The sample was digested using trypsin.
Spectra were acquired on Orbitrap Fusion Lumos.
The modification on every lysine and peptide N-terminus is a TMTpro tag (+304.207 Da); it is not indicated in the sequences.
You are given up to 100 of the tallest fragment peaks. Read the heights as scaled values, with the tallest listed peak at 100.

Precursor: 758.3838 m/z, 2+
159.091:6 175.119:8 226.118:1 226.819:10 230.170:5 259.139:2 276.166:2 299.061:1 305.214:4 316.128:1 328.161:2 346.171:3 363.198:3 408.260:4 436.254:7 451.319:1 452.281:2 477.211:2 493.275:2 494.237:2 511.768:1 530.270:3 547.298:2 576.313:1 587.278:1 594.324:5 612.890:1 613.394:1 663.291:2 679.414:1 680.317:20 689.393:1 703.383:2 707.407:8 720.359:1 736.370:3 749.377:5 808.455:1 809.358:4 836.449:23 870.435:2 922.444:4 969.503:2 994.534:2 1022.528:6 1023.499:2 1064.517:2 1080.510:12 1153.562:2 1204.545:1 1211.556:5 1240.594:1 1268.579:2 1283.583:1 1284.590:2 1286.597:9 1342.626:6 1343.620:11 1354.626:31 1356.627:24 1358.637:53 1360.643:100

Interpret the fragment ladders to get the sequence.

Neutral mass 1514.753 Da (precursor m/z 758.3838, 2+).

Reading the y ions from the C-terminus, with water plus a proton (19.018) as the start:
y1 175.119: +156.101 = R
y2 276.166: +101.047 = T
y3 363.198: +87.032 = S
y4 494.237: +131.039 = M
y5 680.317: +186.080 = W
y6 809.358: +129.041 = E
y7 922.444: +113.086 = L/I
y8 1023.499: +101.055 = T
y9 1080.510: +57.011 = G
Subtract the last y ion from the whole peptide (MH+): 435.25 = M with the terminal +304.21

b series (read from the N-terminus; start 1.007, a proton):
b1 436.254: +435.247 = M with the terminal +304.21
b2 493.275: +57.021 = G
b3 594.324: +101.049 = T
b4 707.407: +113.083 = L/I
b5 836.449: +129.042 = E
b6 1022.528: +186.079 = W
b7 1153.562: +131.034 = M
b8 1240.594: +87.032 = S
Going from the last b ion to the whole peptide (MH+ minus water): 257.16 = a gap that could be R + T

Matched peptide: MGTIEWMSTR. Calculated mass: 1514.755 Da. Note that the steps do not separate L from I.

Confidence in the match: high, 99%
Fragment matches: b5+ = 836.45; y5+ = 680.32; y9+ = 1080.51; y1+ = 175.12; b4+ = 707.41; b1+ = 436.25; b6+ = 1022.53; immonium W = 159.09; b3+ = 594.32; precursor-H2O++ = 749.38; y7+ = 922.44; a1+ = 408.26; y6+ = 809.36; cleaved tag = 305.21; y3-NH3+ = 346.17; y3+ = 363.20; b7+ = 1153.56; y8+ = 1023.50; y4+ = 494.24; y4-NH3+ = 477.21; y2-NH3+ = 259.14; a6+ = 994.53; b2+ = 493.28; y5-NH3+ = 663.29; y2+ = 276.17; b3-H2O+ = 576.31; a4+ = 679.41; b8+ = 1240.59; b4-H2O+ = 689.39; a5+ = 808.46
Probable co-eluting peptide: FMTEGVPQFR [z=2] - y4+ = 547.30; y6+ = 703.38; b5+ = 870.44; b6+ = 969.50; y9+ = 1064.52